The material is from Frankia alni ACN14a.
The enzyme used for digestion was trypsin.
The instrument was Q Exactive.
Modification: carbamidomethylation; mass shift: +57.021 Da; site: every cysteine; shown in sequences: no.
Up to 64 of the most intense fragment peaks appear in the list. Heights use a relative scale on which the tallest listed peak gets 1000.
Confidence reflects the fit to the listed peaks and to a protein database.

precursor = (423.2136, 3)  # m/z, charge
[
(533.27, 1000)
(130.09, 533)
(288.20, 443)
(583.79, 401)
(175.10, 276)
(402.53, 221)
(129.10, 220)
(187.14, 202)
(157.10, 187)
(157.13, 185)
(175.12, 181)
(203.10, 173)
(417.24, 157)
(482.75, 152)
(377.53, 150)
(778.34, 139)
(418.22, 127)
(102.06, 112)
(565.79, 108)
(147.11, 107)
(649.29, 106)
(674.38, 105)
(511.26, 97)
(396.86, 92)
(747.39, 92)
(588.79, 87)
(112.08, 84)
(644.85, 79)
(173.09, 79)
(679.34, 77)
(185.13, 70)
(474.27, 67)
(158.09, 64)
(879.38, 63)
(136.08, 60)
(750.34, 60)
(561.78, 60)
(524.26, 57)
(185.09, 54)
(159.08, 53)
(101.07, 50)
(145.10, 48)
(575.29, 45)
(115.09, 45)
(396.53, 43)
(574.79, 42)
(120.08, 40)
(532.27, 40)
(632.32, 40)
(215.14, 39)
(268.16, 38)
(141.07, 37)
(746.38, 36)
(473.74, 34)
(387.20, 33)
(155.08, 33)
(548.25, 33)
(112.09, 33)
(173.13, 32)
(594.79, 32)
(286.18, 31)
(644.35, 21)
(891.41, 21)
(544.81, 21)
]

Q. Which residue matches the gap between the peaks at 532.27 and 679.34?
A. With a residue mass of 147.07, phenylalanine (F) matches the gap of 147.07.

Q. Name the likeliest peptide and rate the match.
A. {"TTTERFDELR": "99%"}

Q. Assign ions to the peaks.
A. y8++ 533.27, y2+ 288.20, y9++ 583.79, y1+ 175.12, b2+ 203.10, y3+ 417.24, y7++ 482.75, y6++ 418.22, E immonium 102.06, y5+ 679.34, y1-NH3+ 158.09, y8-H2O++ 524.26, b2-H2O+ 185.09, y9-H2O++ isotope 575.29, y9-H2O++ 574.79, F immonium 120.08, y4+ 532.27, y7-H2O++ 473.74, TER internal 387.20, ERFD internal 548.25, R-NH3 immonium 112.09

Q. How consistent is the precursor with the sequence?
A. Error -1.1 ppm vs. calculated m/z 423.2141.

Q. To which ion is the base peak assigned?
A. It is y8++ at m/z 533.27: the last 8 residues (TERFDELR), charge 2+.

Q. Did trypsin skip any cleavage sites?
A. Cleavage did not occur after R5; the total is 1.

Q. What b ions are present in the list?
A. b2.